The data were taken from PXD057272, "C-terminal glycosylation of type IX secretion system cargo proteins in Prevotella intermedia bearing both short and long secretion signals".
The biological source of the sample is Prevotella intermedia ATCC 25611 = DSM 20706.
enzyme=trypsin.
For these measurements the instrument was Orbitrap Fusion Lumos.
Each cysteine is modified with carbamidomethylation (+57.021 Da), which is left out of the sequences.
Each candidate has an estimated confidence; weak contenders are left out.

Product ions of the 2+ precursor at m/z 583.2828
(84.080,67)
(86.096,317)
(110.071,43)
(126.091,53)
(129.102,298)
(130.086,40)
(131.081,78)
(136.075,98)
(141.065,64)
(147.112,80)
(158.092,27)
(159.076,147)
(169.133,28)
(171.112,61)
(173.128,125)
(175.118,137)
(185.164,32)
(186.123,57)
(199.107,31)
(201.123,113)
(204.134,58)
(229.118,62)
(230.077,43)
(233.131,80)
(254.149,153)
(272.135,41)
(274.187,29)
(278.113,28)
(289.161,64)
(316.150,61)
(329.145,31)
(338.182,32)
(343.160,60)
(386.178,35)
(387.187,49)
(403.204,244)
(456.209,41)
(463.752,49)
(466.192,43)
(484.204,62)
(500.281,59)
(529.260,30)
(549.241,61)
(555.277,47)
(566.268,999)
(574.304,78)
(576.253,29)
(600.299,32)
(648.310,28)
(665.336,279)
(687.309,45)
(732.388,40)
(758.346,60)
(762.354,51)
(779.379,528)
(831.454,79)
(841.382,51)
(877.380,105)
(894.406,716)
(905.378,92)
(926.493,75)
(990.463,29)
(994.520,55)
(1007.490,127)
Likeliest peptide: ASLDNVYNNR
Match confidence: 99%
Runners-up: -
Calculated monoisotopic mass: 1164.5523 Da
Explained intensity: 73%
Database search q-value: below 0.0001
Neutral mass: 1164.551 Da
Peak annotations: 86.10 imm(L/I) | 131.08 a(2) | 136.08 imm(Y) | 141.07 b(2)-H2O | 158.09 y(1)-NH3 | 159.08 b(2) | 173.13 internal SL-CO | 175.12 y(1) | 201.12 internal SL | 229.12 internal LD | 230.08 internal DN | 254.15 b(3)-H2O | 272.14 y(2)-NH3 | 278.11 internal YN | 289.16 y(2) | 316.15 internal SLD | 329.15 internal DNV | 343.16 internal LDN | 386.18 y(3)-NH3 | 387.19 b(4) | 403.20 y(3) | 484.20 b(5)-NH3 | 549.24 y(4)-NH3 | 566.27 y(4) | 600.30 b(6) | 648.31 y(5)-NH3 | 665.34 y(5) | 762.35 y(6)-NH3 | 779.38 y(6) | 877.38 y(7)-NH3 | 894.41 y(7) | 990.46 y(8)-NH3 | 1007.49 y(8)